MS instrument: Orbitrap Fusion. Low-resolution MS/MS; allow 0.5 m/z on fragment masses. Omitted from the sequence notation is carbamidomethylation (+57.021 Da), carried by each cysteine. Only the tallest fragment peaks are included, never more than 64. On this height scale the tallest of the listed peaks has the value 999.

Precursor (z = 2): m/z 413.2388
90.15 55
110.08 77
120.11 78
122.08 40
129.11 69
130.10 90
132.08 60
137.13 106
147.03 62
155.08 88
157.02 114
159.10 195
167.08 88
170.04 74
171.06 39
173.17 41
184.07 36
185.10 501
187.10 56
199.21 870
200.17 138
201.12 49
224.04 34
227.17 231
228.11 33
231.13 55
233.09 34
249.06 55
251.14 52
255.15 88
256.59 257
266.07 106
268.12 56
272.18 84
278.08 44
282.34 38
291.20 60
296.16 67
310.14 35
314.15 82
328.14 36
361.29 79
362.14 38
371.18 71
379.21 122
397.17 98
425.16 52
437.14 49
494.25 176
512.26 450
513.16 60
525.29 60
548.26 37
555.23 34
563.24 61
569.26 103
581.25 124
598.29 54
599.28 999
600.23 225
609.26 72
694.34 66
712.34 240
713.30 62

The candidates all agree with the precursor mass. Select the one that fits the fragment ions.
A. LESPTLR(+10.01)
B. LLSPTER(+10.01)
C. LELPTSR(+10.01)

Choice B, LLSPTER(+10.01).

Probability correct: 0.99
Explained peaks:
ion	m/z
y1-18	167.08
y1	185.10
a2	199.21
b2	227.17
y4(2+)	256.59
y2 or b3	314.15
y3-18	397.17
b5-18 or y4-18	494.25
y4	512.26
y4+i	513.16
y5-18	581.25
y5	599.28
y5+i	600.23
y6-18	694.34
y6	712.34
y6+i	713.30